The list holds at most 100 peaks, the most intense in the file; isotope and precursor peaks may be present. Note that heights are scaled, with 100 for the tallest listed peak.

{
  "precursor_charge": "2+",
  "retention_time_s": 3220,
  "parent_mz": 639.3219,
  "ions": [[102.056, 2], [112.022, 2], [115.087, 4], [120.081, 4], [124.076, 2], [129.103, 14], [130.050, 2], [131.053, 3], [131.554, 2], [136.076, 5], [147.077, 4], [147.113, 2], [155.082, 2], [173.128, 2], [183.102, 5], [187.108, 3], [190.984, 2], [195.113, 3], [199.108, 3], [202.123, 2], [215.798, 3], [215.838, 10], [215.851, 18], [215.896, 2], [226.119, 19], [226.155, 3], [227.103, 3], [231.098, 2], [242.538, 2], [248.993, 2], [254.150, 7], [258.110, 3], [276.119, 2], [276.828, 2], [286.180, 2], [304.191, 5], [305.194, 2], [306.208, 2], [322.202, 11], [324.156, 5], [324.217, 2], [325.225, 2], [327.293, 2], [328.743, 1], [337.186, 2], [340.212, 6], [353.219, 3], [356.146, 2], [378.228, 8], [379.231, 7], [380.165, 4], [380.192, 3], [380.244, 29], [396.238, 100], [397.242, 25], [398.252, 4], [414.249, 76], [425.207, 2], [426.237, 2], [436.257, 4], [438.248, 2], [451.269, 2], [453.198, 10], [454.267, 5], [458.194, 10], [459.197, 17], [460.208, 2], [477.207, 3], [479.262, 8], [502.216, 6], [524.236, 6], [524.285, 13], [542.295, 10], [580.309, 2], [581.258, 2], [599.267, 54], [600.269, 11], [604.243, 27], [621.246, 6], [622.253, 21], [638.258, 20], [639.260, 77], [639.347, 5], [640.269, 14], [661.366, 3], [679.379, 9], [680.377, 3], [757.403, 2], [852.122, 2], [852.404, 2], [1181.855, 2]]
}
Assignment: VTPQPGVPPEEAG - 90%
Mods: none | Elemental formula: C56H88N14O20 | Monoisotopic mass: 1276.6299 Da | Precursor error: -0.5 ppm | Bond coverage: 6 of 12 | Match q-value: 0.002 | Precursor neutral mass: 1276.629 Da | Specificity: one end was not made by the enzyme
Peak annotations: 102.056 [imm E] | 147.077 [y2+] | 173.128 [a2+] | 258.110 [y3-H2O+] | 276.119 [y3+] | 426.237 [b4+] | 502.216 [y5+] | 580.309 [b6+] | 581.258 [y6-H2O+] | 599.267 [y6+] | 600.269 [y6+ M+1] | 661.366 [b7-H2O+] | 679.379 [b7+] | 680.377 [b7+ M+1] | 852.404 [y9+]

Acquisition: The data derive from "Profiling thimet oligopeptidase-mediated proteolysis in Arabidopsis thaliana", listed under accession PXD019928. The sample under study is from Arabidopsis thaliana. Label-free peptidomics compares the endogenous leaf peptidome of wild-type Arabidopsis (Col-0) with a top1top2 thimet oligopeptidase double knockout to find putative TOP substrates in vivo. Three biological replicates per genotype were grown for 6 weeks and leaves harvested. Conditions of this sample: strain: Col-0; material: leaf (rosette); genotype: wild type; time: 6 weeks; extract: TCA/acetone extract, SCX peptide enrichment. The proteins had been digested by trypsin. Instrument of acquisition: Q Exactive HF-X.